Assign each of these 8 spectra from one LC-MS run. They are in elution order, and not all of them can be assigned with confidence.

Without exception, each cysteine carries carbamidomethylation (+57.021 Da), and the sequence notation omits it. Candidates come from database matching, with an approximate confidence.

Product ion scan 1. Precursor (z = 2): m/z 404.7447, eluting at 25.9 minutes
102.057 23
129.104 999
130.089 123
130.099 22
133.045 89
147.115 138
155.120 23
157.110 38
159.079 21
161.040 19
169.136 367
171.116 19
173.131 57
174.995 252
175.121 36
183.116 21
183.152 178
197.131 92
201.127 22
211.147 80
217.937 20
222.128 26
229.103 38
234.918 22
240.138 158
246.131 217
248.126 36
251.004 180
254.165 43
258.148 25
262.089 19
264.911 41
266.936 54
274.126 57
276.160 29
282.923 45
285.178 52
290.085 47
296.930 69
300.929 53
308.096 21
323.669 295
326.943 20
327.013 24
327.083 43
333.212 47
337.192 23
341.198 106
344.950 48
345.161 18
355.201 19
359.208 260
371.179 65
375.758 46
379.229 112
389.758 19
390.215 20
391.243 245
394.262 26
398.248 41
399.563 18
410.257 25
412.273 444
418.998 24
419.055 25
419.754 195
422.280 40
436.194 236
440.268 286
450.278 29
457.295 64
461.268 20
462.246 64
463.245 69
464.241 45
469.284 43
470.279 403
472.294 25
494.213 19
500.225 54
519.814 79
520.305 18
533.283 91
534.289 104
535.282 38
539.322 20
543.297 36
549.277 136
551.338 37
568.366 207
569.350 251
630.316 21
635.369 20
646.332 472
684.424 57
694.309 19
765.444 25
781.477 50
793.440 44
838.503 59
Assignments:
| m/z | ion |
|---|---|
| 175.12 | y1 |
| 359.21 | y3 |
| 472.29 | y4 |
| 569.35 | y5 |
| 285.18 | y5 2+ |
| 240.14 | b2 |
| 337.19 | b3 |
| 450.28 | b4 |
| 157.11 | y1-H2O |
| 341.20 | y3-H2O |
| 551.34 | y5-H2O |
| 222.13 | b2-H2O |
| 422.28 | a4 |
Leading candidate: (pyro)-QKPIPSR (prob. 0.40); or something unlisted (prob. 0.60)
Precursor neutral mass: 807.475 Da

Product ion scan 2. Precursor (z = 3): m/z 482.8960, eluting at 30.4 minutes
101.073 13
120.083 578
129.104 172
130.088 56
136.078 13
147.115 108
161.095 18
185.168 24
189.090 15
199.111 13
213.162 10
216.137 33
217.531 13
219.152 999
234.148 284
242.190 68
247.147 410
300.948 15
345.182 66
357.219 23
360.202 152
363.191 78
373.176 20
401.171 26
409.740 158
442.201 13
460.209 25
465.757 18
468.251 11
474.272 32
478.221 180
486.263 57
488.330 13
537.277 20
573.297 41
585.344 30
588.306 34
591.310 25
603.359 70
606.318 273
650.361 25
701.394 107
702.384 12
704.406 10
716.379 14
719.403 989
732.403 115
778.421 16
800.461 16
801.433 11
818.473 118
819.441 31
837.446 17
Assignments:
| m/z | ion |
|---|---|
| 147.12 | y1 |
| 189.09 | y3 2+ |
| 478.22 | y4 |
| 606.32 | y5 |
| 719.40 | y6 |
| 360.20 | y6 2+ |
| 129.10 | y1-H2O |
| 130.09 | y1-NH3 |
| 460.21 | y4-H2O |
| 588.31 | y5-H2O |
| 701.39 | y6-H2O |
| 242.19 | internal IK |
| 345.18 | internal KTD |
| 120.08 | immonium F |
| 136.08 | immonium Y |
Leading candidate: (ac)-M(ox)NYNFIKTDDK (prob. 0.75); or something unlisted (prob. 0.25)
Precursor neutral mass: 1445.666 Da
Probably co-isolated: FVLKDESK, 2+, precursor 483.28. Ions: y2 234.15, b2 247.15, y3 363.19, b4 488.33, b5 603.36, b6 732.40, y7 818.47, b7 819.44

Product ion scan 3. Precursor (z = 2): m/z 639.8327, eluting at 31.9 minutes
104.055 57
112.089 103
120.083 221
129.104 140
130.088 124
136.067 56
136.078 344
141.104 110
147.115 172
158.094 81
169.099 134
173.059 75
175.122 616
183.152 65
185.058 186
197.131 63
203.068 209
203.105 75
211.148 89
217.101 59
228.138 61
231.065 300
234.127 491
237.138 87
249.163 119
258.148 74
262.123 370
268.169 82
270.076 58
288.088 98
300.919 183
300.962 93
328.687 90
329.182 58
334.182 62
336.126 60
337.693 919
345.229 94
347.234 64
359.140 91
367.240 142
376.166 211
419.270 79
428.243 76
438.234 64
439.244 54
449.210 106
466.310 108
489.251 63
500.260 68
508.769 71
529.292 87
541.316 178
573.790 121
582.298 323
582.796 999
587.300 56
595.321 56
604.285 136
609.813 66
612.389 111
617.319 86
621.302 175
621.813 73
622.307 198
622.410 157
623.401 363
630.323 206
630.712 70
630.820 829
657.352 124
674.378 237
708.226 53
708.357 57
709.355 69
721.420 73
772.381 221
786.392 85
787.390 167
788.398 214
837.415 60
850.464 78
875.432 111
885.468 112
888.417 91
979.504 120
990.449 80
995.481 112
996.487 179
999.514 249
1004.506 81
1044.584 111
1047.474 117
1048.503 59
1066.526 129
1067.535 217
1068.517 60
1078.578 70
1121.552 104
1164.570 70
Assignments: none
Leading candidate: none found
Precursor neutral mass: 1277.651 Da

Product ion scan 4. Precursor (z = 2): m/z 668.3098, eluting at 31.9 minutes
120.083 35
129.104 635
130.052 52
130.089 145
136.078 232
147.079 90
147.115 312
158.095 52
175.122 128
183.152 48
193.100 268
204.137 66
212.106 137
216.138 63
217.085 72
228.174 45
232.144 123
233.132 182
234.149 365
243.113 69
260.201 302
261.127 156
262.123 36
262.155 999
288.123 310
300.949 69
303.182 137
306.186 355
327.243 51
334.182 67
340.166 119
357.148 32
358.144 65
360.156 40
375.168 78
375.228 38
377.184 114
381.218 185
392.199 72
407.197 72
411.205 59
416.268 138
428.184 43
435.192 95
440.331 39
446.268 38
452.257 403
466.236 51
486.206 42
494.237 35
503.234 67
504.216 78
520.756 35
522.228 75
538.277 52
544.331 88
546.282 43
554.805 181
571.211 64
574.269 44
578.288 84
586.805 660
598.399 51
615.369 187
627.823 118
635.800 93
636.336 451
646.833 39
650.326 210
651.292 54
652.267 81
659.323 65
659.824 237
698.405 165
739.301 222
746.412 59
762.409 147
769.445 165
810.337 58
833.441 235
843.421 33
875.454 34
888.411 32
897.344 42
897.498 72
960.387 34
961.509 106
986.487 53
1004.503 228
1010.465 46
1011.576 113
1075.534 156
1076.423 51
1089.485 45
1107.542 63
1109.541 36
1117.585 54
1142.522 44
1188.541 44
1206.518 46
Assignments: none
Leading candidate: no reliable match
Precursor neutral mass: 1334.605 Da

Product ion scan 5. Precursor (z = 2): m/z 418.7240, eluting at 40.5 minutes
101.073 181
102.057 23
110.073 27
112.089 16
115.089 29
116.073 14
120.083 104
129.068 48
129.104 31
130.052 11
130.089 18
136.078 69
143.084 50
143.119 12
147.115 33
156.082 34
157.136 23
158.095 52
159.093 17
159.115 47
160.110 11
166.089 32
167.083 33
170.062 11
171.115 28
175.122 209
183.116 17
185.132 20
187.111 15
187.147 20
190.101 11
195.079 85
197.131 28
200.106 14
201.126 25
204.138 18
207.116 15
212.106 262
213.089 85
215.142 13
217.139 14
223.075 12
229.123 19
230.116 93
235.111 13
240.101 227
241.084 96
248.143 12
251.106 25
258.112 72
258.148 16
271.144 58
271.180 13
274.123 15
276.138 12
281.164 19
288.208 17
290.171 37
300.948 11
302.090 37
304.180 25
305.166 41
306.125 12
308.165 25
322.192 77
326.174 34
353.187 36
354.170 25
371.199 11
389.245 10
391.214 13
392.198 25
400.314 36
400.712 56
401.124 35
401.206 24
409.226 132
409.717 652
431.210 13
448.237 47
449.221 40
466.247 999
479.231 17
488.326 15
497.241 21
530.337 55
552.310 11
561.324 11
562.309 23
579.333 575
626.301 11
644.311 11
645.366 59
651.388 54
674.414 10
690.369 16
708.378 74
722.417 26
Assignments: none
Leading candidate: no peptide assigned
Precursor neutral mass: 835.433 Da

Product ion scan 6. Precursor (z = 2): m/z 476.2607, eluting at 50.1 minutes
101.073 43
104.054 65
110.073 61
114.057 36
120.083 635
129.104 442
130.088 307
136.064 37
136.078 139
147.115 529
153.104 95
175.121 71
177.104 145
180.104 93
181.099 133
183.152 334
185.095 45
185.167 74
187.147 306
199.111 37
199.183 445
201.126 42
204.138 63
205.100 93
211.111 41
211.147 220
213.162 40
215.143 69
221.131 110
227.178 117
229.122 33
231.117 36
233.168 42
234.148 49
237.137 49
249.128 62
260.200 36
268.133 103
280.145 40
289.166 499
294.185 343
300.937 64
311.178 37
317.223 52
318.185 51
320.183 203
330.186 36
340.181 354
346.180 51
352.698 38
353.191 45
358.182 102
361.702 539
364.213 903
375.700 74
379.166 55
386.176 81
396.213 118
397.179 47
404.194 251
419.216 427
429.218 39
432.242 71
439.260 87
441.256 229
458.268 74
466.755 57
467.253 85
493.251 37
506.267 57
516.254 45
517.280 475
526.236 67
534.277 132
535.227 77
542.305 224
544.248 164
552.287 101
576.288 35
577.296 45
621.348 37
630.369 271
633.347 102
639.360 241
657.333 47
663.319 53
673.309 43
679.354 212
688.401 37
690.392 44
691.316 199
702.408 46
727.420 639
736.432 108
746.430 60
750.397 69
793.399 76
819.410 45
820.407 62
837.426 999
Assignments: none
Leading candidate: unknown
Precursor neutral mass: 950.507 Da

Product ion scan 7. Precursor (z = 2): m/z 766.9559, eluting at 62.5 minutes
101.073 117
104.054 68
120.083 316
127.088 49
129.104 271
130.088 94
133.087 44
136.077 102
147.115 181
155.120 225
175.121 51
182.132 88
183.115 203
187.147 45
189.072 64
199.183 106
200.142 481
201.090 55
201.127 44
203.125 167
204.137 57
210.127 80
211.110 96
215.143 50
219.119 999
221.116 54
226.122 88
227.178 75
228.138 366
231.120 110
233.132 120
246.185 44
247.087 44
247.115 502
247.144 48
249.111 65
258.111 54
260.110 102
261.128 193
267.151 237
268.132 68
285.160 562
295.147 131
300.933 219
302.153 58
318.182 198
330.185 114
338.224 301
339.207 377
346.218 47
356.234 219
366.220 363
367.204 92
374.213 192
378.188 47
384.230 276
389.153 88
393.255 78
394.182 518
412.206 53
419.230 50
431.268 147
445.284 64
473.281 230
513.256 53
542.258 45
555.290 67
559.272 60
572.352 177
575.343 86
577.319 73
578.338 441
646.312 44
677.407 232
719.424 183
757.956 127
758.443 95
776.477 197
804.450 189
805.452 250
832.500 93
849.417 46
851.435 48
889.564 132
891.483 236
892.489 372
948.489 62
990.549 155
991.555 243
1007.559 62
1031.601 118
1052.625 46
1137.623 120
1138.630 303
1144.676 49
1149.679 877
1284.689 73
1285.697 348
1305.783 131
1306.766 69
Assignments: none
Leading candidate: not identified
Precursor neutral mass: 1531.897 Da

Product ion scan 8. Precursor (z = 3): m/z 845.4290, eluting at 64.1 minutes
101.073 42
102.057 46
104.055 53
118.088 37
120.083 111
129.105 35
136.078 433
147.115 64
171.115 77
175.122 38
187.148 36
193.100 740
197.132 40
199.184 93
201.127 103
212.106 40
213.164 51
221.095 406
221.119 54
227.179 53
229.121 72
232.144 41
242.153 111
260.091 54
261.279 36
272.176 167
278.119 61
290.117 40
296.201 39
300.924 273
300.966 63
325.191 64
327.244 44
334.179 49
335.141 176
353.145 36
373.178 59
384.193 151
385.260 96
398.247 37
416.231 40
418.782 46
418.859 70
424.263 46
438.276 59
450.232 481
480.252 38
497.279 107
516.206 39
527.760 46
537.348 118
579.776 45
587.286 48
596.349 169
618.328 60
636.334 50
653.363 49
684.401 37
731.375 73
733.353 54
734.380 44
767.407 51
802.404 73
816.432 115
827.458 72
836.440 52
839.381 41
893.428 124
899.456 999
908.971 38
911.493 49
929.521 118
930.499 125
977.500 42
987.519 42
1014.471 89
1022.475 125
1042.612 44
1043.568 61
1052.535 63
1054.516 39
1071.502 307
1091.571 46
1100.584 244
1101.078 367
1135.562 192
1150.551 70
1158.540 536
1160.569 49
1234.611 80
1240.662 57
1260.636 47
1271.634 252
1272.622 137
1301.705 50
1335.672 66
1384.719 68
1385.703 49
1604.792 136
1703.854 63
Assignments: none
Leading candidate: no reliable match
Precursor neutral mass: 2533.265 Da

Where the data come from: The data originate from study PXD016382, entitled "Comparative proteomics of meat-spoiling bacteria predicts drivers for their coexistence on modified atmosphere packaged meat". Experimental condition: material: bacterial cells; medium: meat simulation medium; time: exponential growth phase. The sample was digested using trypsin. MS/MS on Q Exactive HF-X, fragmentation by HCD.